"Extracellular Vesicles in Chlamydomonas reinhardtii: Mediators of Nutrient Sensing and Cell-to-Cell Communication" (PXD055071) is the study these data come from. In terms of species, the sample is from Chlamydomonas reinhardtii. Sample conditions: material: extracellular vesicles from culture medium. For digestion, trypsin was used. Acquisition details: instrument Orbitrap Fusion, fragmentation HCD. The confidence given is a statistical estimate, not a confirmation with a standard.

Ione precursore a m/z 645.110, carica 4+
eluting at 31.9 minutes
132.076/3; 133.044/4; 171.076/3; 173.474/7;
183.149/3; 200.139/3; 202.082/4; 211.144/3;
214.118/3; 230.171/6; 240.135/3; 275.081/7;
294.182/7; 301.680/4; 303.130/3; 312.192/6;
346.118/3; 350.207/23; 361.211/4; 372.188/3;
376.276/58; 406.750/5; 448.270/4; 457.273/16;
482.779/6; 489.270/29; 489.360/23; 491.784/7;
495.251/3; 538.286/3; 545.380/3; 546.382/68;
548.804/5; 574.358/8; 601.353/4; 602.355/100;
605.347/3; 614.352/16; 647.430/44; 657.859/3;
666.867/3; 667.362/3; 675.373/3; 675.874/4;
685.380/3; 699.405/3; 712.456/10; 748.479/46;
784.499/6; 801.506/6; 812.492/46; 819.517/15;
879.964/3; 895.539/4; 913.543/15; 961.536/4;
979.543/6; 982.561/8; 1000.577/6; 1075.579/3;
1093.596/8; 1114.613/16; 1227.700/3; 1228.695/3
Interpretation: (tmt)-MQLPLTSNLGTVNC(cam)ATTGIK(tmt) (confidence 99%)
Modifications: a TMT 6/10/11-plex tag on the N-terminus, carbamidomethylation on C14 and a TMT 6/10/11-plex tag on K20
Elemental formula: C105[13C]8H195N27[15N]2O34S2
Calculated mass: 2576.4072 Da
Matched intensity: 80%
Backbone bonds with an ion: 17 of 19
Measured neutral mass: 2576.411 Da
Residues whose order the peaks leave open: G10-V12
Peaks accounted for:
ion	m/z
C(cam) immonium	133.044
int. LP-CO	183.149
int. SN	202.082
int. LP	211.144
int. VN	214.118
whole tag	230.171
int. NC(cam)	275.081
int. PLT-H2O	294.182
int. TSN	303.130
int. PLT	312.192
int. NC(cam)A	346.118
b1	361.211
int. SNLG	372.188
y1	376.276
b2	489.270
y2	489.360
y3	546.382
a3	574.358
b3	602.355
y4	647.430
y11-H2O++	666.867
y11++	675.874
b4	699.405
y5	748.479
a5	784.499
y6-H2O	801.506
b5	812.492
y6	819.517
b6	913.543
y7-H2O	961.536
y7	979.543
b7-H2O	982.561
b7	1000.577
y8-H2O	1075.579
y8	1093.596
b8	1114.613
b9	1227.700
b9 isotope	1228.695